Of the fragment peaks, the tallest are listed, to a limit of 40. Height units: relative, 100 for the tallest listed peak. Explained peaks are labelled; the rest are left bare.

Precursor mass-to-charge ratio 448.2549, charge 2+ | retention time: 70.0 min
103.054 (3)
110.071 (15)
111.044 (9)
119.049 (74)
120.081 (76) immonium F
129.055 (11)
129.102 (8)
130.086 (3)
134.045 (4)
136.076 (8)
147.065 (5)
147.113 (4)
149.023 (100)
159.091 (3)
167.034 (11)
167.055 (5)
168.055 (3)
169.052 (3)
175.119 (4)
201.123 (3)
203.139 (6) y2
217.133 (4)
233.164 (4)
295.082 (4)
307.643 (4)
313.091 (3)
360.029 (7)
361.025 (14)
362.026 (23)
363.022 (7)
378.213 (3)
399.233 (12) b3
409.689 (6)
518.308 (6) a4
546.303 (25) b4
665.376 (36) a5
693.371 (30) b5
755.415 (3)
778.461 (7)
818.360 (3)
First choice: RLEFFLA
Reliability: 80%
Other possibilities: something else (confidence 20%)
Neutral mass: 894.495 Da

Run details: Sampled organism(s): Drosophila melanogaster. For digestion, trypsin was used. Spectra from Q Exactive, fragmentation method HCD.